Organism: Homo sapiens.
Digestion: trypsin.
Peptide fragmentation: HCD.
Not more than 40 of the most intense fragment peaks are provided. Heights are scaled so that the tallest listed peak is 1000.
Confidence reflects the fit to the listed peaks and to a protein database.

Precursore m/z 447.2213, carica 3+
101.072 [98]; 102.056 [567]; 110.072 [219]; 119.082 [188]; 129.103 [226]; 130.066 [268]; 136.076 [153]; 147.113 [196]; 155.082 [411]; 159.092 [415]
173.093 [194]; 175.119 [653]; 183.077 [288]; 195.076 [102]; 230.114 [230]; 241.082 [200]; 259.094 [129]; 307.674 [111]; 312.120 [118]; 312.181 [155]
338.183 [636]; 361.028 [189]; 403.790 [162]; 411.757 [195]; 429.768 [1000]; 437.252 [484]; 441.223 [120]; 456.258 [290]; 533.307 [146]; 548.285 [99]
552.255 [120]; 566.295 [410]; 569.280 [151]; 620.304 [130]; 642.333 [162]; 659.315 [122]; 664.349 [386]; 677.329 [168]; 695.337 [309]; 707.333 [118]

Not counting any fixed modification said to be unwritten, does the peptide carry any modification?
None to report.

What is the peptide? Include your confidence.
VRAEWEQEHR (secure)

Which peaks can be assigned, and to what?
101.072 → imm Q
102.056 → imm E
110.072 → imm H
159.092 → imm W
175.119 → y1
312.181 → y2
441.223 → y3
456.258 → b4
552.255 → y4-NH3
569.280 → y4
642.333 → b5

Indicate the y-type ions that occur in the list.
y1, y2, y3 and y4.